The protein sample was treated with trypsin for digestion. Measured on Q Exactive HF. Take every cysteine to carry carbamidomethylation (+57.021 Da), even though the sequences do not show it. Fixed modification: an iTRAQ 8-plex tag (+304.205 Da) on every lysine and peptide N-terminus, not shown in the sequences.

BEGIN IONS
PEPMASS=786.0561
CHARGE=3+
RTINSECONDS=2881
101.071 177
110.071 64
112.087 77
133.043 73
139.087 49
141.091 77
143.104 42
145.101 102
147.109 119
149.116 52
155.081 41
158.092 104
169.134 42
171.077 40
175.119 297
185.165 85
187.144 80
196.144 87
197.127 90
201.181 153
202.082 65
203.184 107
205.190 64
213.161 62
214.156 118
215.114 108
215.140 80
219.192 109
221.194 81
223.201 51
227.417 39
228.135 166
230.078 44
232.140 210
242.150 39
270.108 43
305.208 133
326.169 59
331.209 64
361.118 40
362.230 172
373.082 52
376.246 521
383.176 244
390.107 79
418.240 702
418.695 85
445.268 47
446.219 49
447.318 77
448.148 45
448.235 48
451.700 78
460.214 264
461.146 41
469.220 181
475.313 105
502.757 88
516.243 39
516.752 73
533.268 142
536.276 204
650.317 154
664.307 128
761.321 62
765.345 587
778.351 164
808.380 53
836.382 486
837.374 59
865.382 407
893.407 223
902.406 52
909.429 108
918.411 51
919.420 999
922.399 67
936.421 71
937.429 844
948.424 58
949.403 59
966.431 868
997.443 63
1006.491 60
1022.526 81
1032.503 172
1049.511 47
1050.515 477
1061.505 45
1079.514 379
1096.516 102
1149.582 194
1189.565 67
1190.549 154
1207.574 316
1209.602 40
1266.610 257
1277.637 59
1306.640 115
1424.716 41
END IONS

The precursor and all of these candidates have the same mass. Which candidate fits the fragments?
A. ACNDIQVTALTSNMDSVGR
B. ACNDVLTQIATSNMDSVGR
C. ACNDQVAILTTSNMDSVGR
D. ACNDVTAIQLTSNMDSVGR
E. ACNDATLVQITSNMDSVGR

ACNDATLVQITSNMDSVGR, listed as E.

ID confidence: 99%
Annotation:
  175.119 y1 +R
  232.140 y2 +G
  331.209 y3 +V
  418.240 y4 +S
  533.268 y5 +D
  664.307 y6 +M
  778.351 y7 +N
  865.382 y8 +S
  966.431 y9 +T
  1079.514 y10 +I
  1207.574 y11 +Q
  1306.640 y12 +V
  376.246 b1 +A
  536.276 b2 +C
  650.317 b3 +N
  765.345 b4 +D
  836.382 b5 +A
  937.429 b6 +T
  1050.515 b7 +L
  1149.582 b8 +V
  1277.637 b9 +Q
  158.092 y1-NH3
  215.114 y2-NH3
  516.243 y5-NH3
  761.321 y7-NH3
  948.424 y9-H2O
  949.403 y9-NH3
  1061.505 y10-H2O
  1189.565 y11-H2O
  1190.549 y11-NH3
  919.420 b6-H2O
  1032.503 b7-H2O
  1022.526 a7
  185.165 internal LV-CO
  187.144 internal TL-CO
  197.127 internal TL-H2O
  202.082 internal SN
  213.161 internal LV
  214.156 internal QI-CO
  215.140 internal TL
  228.135 internal VQ
  230.078 internal ND
  242.150 internal QI
  361.118 internal NMD
  390.107 internal CND
  448.148 internal SNMD
  461.146 internal CNDA
  101.071 Imm-Q
  112.087 Imm-R-NH3
  133.043 Imm-C(cam)